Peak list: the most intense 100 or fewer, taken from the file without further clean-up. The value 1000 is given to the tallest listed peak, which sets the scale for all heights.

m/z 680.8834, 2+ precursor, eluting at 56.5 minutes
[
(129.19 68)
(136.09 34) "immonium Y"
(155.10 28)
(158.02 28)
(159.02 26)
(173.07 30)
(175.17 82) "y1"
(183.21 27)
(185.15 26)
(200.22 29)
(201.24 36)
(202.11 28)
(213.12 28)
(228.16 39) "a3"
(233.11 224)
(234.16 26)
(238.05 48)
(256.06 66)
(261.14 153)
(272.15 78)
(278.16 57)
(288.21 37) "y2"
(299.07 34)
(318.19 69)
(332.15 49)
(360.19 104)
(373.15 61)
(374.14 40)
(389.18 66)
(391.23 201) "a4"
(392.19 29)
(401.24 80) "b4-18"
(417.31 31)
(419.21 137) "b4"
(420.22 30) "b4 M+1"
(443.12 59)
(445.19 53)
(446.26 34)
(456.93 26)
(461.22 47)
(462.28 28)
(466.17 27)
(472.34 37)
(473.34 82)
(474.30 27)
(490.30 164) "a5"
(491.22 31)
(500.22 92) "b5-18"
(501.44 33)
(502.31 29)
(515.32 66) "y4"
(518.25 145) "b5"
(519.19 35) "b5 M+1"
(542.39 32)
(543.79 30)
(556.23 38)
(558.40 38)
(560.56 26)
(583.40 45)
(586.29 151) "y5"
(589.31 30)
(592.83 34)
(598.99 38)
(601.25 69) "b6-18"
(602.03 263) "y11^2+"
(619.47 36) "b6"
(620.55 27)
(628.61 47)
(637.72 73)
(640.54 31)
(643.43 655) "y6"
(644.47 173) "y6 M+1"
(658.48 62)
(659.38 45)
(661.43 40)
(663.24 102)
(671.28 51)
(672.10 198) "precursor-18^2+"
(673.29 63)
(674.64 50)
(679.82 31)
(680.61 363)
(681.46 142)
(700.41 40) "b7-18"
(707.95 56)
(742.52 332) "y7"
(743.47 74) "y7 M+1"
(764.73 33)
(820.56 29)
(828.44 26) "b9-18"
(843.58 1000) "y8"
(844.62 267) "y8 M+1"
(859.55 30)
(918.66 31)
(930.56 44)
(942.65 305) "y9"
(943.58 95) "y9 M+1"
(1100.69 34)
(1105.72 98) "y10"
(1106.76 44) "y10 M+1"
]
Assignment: TGPYVTVGAQVLR (99%)
Molecular formula: C61H101N17O18 | Precursor error: +0.9 ppm | Matched intensity: 57% | Bonds covered: 10 of 12 | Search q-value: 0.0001 | Organism: Methylorubrum extorquens | Observed mass: 1359.752 Da | Order not shown by the fragments: T1-G2, Q10-V11

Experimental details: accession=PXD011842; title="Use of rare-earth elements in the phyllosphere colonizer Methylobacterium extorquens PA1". The sample material stems from Methylorubrum extorquens PA1. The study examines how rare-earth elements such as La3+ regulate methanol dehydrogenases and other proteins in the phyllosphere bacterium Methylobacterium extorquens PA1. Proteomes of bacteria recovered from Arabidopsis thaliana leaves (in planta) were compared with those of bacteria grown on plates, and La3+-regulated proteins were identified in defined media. Recorded for this sample: strain: PA1; material: bacterial cells; setting: in planta (Arabidopsis thaliana phyllosphere). enzyme=trypsin. Spectra from Orbitrap Fusion, fragmentation method HCD. MS2 resolution: low (0.5 m/z tolerance).